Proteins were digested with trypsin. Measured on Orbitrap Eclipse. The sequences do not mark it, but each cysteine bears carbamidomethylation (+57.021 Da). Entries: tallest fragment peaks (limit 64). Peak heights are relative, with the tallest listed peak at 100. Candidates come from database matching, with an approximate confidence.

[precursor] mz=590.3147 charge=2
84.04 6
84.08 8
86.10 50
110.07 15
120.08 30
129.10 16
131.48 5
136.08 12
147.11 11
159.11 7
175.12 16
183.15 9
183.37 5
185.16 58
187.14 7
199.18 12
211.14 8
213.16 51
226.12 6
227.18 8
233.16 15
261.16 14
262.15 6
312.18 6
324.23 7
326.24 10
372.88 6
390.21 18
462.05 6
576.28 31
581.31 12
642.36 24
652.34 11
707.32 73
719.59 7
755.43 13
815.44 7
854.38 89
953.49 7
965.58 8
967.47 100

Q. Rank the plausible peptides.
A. LVLFMADQSR
Match probability: 99%

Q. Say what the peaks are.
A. 84.04 imm(Q-NH3) | 86.10 imm(L/I) | 120.08 imm(F) | 175.12 y1 | 185.16 a2 | 213.16 b2 | 233.16 internal-LF-CO | 261.16 internal-LF | 262.15 y2 | 326.24 b3 | 390.21 y3 | 576.28 y5 | 581.31 p-H2O++ | 707.32 y6 | 854.38 y7 | 967.47 y8

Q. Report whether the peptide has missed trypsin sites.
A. No, none.

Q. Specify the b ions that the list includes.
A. b2 and b3.

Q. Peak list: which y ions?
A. y1, y2, y3, y5, y6, y7 and y8.

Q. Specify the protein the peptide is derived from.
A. Transmembrane protein (TGME49_235660, S8EWF9), residues 483 to 492.